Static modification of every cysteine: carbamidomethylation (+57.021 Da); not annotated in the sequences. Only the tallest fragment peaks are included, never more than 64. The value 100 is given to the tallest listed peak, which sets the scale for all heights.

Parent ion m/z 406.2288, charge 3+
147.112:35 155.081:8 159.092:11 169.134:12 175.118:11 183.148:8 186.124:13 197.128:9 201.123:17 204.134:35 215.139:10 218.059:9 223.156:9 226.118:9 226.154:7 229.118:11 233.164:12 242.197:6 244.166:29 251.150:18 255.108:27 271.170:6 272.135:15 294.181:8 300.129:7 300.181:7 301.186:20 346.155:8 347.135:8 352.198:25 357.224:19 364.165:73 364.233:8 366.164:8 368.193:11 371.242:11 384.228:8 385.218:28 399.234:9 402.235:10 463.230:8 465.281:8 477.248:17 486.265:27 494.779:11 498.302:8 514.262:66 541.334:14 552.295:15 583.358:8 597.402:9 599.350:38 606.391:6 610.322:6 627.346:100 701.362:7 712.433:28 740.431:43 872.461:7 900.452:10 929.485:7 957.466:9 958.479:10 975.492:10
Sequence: IDRIELICGK
How sure: firm
Mods: only the fixed ones
Error: +0.0 ppm
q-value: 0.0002
Species: Madurella mycetomatis
Cleavage: one end was not made by the enzyme
Order not fixed by the main ion series: none
Annotated peaks: y1 147.112; y2-18 186.124; a2 201.123; y2 204.134; internal CG 218.059; b2 229.118; internal DR 272.135; y3-18 346.155; y3-17 347.135; a3 357.224; y3 364.165; b3-17 368.193; b3 385.218; internal RIE 399.234; y4 477.248; y8-17^2 486.265; y8^2 494.779; b4 498.302; internal DRIE 514.262; y9^2 552.295; a5 599.350; b5-17 610.322; b5 627.346; y6-18 701.362; a6 712.433; b6 740.431

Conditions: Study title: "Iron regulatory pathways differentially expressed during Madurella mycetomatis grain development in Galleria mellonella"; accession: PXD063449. Source organism: Madurella mycetomatis. Experimental condition: strain: MM55; material: mycelia; treatment: iron limitation; time: 7 days; medium: iron-deplete yeast nitrogen base with glucose and glutamine, pH 6.5; extract: SDS lysate, FASP tryptic digest. The protein sample was treated with trypsin for digestion. The instrument was Q Exactive, and the fragmentation method was HCD.